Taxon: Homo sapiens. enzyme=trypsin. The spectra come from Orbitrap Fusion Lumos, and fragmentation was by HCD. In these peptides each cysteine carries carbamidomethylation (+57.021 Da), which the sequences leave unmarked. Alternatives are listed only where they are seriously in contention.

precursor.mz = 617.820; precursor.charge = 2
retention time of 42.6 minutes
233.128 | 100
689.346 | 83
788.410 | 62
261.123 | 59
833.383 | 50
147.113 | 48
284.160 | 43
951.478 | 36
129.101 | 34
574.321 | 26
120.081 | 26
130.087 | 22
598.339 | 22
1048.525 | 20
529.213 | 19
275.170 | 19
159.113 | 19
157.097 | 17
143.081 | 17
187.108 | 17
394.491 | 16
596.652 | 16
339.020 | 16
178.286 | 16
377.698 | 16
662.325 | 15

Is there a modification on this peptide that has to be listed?
Yes - deamidation on N6.

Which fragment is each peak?
ion	m/z
y1 +K	147.113
y2 +Q	275.170
y5 +GEI	574.321
y6 +N[Deamidated]	689.346
y7 +V	788.410
y8 +Y	951.478
y9 +P	1048.525
b2 +VS	187.108
b3 +P	284.160
y1-H2O	129.101
y1-NH3	130.087
a2	159.113
internal PY-CO	233.128
internal PY	261.123

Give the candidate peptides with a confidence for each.
1) VSPYVN[Deamidated]GEIQK 99%

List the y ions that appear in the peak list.
y1, y2, y5, y6, y7, y8 and y9.

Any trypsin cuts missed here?
No site was missed.